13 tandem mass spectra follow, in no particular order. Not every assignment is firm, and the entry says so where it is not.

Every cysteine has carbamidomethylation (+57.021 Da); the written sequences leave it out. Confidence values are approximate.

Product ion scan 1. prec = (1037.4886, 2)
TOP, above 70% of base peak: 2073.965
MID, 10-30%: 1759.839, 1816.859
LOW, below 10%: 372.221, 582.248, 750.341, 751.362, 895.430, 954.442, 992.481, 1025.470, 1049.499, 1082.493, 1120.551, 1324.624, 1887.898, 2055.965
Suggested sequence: GEAGDPGRPGDLGPVGYQGM[Oxidation]K (confidence 0.60)
Neutral mass: 2072.963 Da
Ion assignments: {"prec": 2073.97, "y17": 1759.84, "y18": 1816.86, "y19": 1887.90, "y8": 895.43}

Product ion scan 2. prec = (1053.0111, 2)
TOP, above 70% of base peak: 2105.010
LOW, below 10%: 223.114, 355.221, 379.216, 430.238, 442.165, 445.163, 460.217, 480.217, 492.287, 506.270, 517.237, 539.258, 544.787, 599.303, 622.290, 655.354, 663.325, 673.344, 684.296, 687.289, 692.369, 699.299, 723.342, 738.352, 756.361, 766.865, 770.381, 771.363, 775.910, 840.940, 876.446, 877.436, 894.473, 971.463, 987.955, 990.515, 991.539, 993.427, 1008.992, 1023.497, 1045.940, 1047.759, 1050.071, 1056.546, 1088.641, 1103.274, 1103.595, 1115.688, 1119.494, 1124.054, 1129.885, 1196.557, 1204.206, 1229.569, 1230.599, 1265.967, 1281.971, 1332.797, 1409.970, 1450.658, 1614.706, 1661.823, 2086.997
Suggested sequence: HIQLYDCWLPSWSLMR (confidence 0.90)
Mods: only the fixed ones
Formula: C97H141N25O24S2
Theoretical neutral mass: 2104.0023 Da
Mass error: +2.6 ppm
Matched intensity: 60%
Neutral mass: 2104.008 Da
Ion assignments: {"prec": 2105.01, "y7": 876.45, "b4": 492.29, "b5": 655.35, "b6": 770.38, "b9": 1229.57, "b3": 379.22, "y4": 506.27, "y11": 1450.66}

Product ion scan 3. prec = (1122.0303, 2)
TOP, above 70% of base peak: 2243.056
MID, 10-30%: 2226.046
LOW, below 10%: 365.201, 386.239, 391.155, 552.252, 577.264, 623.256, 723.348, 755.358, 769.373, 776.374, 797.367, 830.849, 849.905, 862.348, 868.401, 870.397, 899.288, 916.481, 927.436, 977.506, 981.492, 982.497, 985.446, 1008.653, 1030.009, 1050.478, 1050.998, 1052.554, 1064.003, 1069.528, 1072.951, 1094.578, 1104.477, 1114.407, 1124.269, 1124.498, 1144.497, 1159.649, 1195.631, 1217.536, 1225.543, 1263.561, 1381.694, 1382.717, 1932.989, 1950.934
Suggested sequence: YEPETNQWTLIAPMHEQR (confidence 0.90)
Mods: none
Formula: C99H147N27O31S
Theoretical neutral mass: 2242.0477 Da
Mass error: -0.7 ppm
Matched intensity: 15%
Neutral mass: 2242.046 Da
Ion assignments: {"y6": 797.37, "y16": 1950.93, "y7": 868.40, "y10": 1195.63, "y15++": 927.44, "y9": 1094.58, "y11": 1381.69, "y8": 981.49, "b7": 862.35, "y4-NH3": 552.25}

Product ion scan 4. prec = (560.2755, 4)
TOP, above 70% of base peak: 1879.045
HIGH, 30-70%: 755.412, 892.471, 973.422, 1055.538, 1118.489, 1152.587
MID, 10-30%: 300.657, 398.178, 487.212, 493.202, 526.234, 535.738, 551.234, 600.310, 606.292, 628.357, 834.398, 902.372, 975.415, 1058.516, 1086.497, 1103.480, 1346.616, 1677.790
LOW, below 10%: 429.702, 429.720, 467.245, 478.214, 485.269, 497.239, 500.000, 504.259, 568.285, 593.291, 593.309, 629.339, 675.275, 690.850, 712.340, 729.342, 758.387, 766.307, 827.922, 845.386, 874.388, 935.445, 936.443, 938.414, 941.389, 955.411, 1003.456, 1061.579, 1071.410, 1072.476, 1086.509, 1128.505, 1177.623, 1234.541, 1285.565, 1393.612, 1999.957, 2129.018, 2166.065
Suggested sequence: AKREDEEDIPYHQPQQVR (confidence 0.90)
Mods: none
Formula: C95H148N30O33
Theoretical neutral mass: 2237.0825 Da
Mass error: -4.3 ppm
Matched intensity: 39%
Neutral mass: 2237.073 Da
Ion assignments: {"y6": 755.41, "b8": 973.42, "y7": 892.47, "y9": 1152.59, "y8": 1055.54, "b8++": 487.21, "int PYH": 398.18, "b5": 600.31, "b5++": 300.66, "b11": 1346.62, "b8-H2O": 955.41, "b7++": 429.70, "b8-H2O++": 478.21, "y9-NH3++": 568.29, "b9": 1086.51, "y11++": 690.85, "b6": 729.34}

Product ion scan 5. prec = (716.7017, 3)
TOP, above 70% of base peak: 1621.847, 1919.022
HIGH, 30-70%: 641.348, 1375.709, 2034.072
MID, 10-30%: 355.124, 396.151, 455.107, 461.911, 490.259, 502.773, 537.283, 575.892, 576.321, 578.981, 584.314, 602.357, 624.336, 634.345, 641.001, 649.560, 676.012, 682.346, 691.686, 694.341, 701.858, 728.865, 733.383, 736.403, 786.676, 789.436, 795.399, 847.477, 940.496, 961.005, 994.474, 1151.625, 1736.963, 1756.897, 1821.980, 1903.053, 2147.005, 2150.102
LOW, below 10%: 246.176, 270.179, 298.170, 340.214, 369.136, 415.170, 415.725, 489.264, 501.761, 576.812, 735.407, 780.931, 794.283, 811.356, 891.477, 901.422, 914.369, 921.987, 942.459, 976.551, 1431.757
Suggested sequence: DNPSIFVHSPHALMLQDVK (confidence 0.90)
Mods: none
Formula: C96H150N26O28S
Theoretical neutral mass: 2147.0834 Da
Mass error: -0.0 ppm
Matched intensity: 33%
Neutral mass: 2147.083 Da
Ion assignments: {"y17": 1919.02, "y14": 1621.85, "y12": 1375.71, "y6": 733.38, "y16": 1821.98, "y10++": 576.32, "y10": 1151.63, "y5": 602.36, "b4-H2O": 396.15, "y4": 489.26}

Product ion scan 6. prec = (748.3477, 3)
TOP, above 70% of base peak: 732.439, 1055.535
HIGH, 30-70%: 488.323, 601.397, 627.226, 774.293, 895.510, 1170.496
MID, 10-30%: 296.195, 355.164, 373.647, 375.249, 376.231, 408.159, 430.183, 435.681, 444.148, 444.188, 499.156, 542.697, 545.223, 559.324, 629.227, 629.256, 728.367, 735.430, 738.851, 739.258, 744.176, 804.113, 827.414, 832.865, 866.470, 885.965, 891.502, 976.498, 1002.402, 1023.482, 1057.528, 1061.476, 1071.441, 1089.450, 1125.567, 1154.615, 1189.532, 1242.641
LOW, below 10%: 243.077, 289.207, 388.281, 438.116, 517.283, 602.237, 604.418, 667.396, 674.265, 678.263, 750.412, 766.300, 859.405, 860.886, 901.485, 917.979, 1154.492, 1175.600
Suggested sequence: HSNCQFIDSVCYMLLSIR (confidence 0.99)
Mods: only the fixed ones
Formula: C96H151N27O29S3
Theoretical neutral mass: 2242.0333 Da
Mass error: -5.4 ppm
Matched intensity: 51%
Neutral mass: 2242.021 Da
Ion assignments: {"y8": 1055.54, "y6": 732.44, "b10-H2O": 1170.50, "y4": 488.32, "y5": 601.40, "b6": 774.29, "y7": 895.51, "b5": 627.23, "b9-H2O": 1071.44, "b7++": 444.19, "b9": 1089.45, "y9": 1154.62, "b8": 1002.40, "b9++": 545.22, "b7-NH3++": 435.68}

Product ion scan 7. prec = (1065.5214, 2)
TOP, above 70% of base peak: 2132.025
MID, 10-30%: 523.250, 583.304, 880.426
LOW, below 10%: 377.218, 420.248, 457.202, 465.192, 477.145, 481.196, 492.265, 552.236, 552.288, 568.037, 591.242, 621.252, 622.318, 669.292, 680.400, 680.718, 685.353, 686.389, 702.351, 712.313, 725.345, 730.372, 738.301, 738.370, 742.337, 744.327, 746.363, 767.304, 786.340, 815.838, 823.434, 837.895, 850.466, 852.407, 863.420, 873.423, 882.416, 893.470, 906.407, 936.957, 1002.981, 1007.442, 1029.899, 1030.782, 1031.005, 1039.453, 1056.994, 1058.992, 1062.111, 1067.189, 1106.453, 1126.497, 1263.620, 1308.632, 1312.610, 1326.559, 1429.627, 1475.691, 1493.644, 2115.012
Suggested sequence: AHIDDSQIDELASIVDFNK (confidence 0.90)
Mods: none
Formula: C92H144N24O34
Theoretical neutral mass: 2129.0277 Da
Mass error: +0.3 ppm
Matched intensity: 14%
Neutral mass: 2129.028 Da
Ion assignments: {"y4": 523.25, "b8": 880.43, "b6-H2O": 621.25, "prec-NH3++": 1056.99, "y5": 622.32, "b14-NH3++": 746.36, "b12": 1308.63, "y8": 893.47, "b5": 552.24, "b10-H2O": 1106.45}

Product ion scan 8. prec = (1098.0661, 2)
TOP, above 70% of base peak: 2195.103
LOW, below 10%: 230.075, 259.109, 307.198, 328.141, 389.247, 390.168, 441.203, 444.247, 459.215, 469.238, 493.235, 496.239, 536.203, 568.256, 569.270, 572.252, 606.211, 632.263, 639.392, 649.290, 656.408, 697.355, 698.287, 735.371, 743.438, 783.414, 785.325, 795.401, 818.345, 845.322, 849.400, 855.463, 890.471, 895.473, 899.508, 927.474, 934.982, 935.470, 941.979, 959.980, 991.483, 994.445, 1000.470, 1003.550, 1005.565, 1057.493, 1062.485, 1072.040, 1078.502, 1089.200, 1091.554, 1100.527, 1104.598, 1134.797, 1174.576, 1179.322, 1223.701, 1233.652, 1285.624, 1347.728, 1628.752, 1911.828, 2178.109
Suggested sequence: LSISGNYNLETLM[Oxidation]SPLGITR (confidence 0.90)
Mods: oxidation on M13
Formula: C95H159N25O32S
Theoretical neutral mass: 2194.1304 Da
Mass error: -5.8 ppm
Matched intensity: 15%
Neutral mass: 2194.118 Da
Ion assignments: {"y6": 656.41, "y7": 743.44, "y9": 1003.55, "y11": 1233.65, "b10": 1091.55, "y6-NH3": 639.39, "y3": 389.25, "y8": 890.47, "y10": 1104.60, "b8": 849.40, "b7": 735.37, "b11-H2O": 1174.58}

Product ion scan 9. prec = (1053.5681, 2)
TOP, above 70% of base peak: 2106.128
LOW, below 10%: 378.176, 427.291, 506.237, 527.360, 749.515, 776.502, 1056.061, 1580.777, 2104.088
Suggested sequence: LLSLVIHPEEEVQIQACK (confidence 0.90)
Mods: only the fixed ones
Formula: C93H156N24O29S
Theoretical neutral mass: 2105.1191 Da
Mass error: +1.2 ppm
Matched intensity: 96%
Neutral mass: 2105.122 Da
Ion assignments: {"prec": 2106.13, "b7": 776.50, "y13": 1580.78, "b4": 427.29, "y4": 506.24, "y3": 378.18}

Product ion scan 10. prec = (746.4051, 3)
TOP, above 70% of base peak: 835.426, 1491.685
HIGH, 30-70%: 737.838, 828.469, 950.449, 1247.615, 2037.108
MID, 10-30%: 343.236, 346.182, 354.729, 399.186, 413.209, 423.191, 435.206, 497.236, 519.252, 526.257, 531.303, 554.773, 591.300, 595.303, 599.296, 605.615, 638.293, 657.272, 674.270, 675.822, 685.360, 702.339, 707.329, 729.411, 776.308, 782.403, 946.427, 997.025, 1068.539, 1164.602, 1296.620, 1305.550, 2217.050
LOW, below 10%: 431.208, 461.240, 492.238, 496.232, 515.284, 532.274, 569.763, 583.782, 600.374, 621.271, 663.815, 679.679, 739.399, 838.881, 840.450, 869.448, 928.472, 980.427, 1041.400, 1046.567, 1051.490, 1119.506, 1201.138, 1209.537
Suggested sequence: SLPQREDLEVELVEEKPVK (confidence 0.90)
Mods: none
Formula: C98H165N25O34
Theoretical neutral mass: 2236.1951 Da
Mass error: -0.7 ppm
Matched intensity: 19%
Neutral mass: 2236.193 Da
Ion assignments: {"y7": 828.47, "y17": 2037.11, "y6": 729.41, "b9": 1068.54, "b11": 1296.62, "b9-NH3++": 526.26, "y3": 343.24, "b8-H2O++": 461.24, "y5": 600.37, "b9-NH3": 1051.49}

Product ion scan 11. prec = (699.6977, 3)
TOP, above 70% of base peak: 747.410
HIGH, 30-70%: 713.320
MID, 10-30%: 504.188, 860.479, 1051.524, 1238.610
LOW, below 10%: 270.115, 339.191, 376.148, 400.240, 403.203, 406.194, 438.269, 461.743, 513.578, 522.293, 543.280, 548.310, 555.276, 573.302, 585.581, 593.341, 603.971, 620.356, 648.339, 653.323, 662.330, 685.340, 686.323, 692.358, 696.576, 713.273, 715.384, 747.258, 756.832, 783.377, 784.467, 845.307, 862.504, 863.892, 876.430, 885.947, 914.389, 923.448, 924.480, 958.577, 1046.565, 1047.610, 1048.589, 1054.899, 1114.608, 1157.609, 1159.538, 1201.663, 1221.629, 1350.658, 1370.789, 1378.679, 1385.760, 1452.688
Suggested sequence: HSDYPLPLQWLPGAAYLR (confidence 0.90)
Mods: none
Formula: C100H145N25O25
Theoretical neutral mass: 2096.0843 Da
Mass error: -6.2 ppm
Matched intensity: 45%
Neutral mass: 2096.071 Da
Ion assignments: {"y7": 747.41, "b6": 713.32, "y8": 860.48, "b9": 1051.52, "y4": 522.29, "b8": 923.45, "b11": 1350.66, "y9": 1046.57, "int DYP": 376.15, "y5": 593.34, "y10-NH3": 1157.61, "int PGAAYL": 573.30}

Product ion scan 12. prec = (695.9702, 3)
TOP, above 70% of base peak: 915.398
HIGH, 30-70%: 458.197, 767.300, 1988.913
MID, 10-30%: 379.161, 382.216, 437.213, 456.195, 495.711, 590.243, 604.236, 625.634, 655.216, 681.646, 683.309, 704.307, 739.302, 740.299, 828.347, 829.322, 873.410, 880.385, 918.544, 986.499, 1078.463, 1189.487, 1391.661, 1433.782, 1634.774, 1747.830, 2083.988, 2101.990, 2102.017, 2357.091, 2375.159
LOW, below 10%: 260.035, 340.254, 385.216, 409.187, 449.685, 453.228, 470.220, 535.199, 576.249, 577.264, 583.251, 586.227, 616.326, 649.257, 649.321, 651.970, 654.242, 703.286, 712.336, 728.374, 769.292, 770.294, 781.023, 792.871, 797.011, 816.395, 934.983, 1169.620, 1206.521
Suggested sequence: ICDTNYIQYPNYCSFK (confidence 0.90)
Mods: only the fixed ones
Formula: C93H132N22O29S2
Theoretical neutral mass: 2084.8972 Da
Mass error: -4.0 ppm
Matched intensity: 33%
Neutral mass: 2084.889 Da
Ion assignments: {"y7": 915.40, "b6": 767.30, "y5": 704.31, "y8": 1078.46, "b5": 604.24, "a6": 739.30, "y9-NH3": 1189.49, "b7": 880.39, "int TNY": 379.16, "y7-NH3++": 449.69, "b5-H2O": 586.23, "y9": 1206.52, "int PNYC": 535.20, "int PNYCSF": 769.29}

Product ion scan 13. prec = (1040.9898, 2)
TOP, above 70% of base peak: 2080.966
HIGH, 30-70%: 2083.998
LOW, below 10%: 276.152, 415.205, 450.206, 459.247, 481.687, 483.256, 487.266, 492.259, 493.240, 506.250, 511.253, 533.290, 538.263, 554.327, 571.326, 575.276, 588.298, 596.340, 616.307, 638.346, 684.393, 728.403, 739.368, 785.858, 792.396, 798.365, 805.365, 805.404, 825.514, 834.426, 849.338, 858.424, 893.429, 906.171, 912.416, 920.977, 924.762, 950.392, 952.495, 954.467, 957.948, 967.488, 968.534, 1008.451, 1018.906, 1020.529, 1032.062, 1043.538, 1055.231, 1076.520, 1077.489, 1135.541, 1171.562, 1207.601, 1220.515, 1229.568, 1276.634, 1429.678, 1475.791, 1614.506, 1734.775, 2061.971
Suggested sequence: AYLYIDEAHSIGCTGPTGR (confidence 0.90)
Mods: only the fixed ones
Formula: C90H137N25O30S
Theoretical neutral mass: 2079.9684 Da
Mass error: -1.6 ppm
Matched intensity: 10%
Neutral mass: 2079.965 Da
Ion assignments: {"y8": 805.37, "b9": 1076.52, "b4": 511.25, "b6": 739.37, "y15++": 785.86, "b4-H2O": 493.24, "y5": 487.27, "b11": 1276.63}

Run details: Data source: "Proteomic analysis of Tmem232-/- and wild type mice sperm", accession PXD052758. The sample derives from Mus musculus. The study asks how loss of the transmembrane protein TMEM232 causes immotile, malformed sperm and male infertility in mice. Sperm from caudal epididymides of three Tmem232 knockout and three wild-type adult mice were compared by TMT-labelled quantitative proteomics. Peptides were produced with trypsin as the protease. Acquisition instrument: timsTOF Pro. The software merged each recognised isotope cluster into one peak at charge 1.